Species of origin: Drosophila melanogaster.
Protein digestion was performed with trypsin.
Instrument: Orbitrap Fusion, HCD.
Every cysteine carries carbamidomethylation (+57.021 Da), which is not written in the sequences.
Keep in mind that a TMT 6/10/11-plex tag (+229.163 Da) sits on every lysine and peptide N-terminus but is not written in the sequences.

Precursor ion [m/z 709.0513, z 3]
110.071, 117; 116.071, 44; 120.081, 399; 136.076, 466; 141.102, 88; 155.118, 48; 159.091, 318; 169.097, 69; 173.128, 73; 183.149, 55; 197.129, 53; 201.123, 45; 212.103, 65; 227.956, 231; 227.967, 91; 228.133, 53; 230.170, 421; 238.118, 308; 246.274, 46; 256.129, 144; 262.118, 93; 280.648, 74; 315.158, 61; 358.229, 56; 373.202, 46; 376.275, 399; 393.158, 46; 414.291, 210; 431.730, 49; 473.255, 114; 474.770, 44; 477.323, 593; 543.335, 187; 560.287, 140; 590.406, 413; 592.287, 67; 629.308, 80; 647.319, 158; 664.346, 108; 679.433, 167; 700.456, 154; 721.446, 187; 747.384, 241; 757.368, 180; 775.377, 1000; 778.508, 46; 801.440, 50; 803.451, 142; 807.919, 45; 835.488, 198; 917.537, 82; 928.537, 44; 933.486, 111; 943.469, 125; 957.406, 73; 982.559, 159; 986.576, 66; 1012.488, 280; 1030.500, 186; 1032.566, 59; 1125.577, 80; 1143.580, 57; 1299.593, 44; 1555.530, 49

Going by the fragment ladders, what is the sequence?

For precursor m/z 709.0513 and charge 3+: neutral mass 2124.132 Da.

y-ion ladder, read starting at the C-terminus, from H2O plus a proton (19.018):
y1 376.275: +357.257 = K(+229.16)
y2 477.323: +101.048 = T
y3 590.406: +113.083 = L/I
y4 721.446: +131.040 = M
y5 835.488: +114.042 = N
y6 982.559: +147.071 = F
From the final y ion to the whole peptide (MH+): 1142.58 = a gap (residues unknown)

b series, read from the N-terminus, beginning at a proton (1.007):
b1 358.229: +357.222 = Q with the terminal +229.16
b2 473.255: +115.026 = D
b3 560.287: +87.032 = S
b4 647.319: +87.032 = S
b5 775.377: +128.058 = Q
b7 943.469: +168.092 = a mass that would fit A + P
b8 1030.500: +87.031 = S
b9 1143.580: +113.080 = L/I

Result: QDSSQ[gap 168.092]SLFNMLTK, incomplete where a mass is shown. Leu and Ile weigh the same, so both are written L.

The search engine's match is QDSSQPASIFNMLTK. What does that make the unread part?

- PA: calculated 168.090, observed 168.092
The whole peptide comes to 2124.129 Da, against 2124.132 measured.

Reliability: secure
Ions assigned: 376.275 -> y1+, 477.323 -> y2+, 590.406 -> y3+, 721.446 -> y4+, 835.488 -> y5+, 982.559 -> y6+, 358.229 -> b1+, 473.255 -> b2+, 560.287 -> b3+, 647.319 -> b4+, 775.377 -> b5+, 943.469 -> b7+, 1030.500 -> b8+, 1143.580 -> b9+, 629.308 -> b4-H2O+, 757.368 -> b5-H2O+, 1012.488 -> b8-H2O+, 1125.577 -> b9-H2O+, 747.384 -> a5+, 141.102 -> internal PA-CO, 169.097 -> internal PA, 173.128 -> internal SI-CO, 201.123 -> internal SI, 238.118 -> internal PAS-H2O, 256.129 -> internal PAS, 262.118 -> internal FN, 393.158 -> internal FNM, 120.081 -> immonium F, 230.170 -> intact tag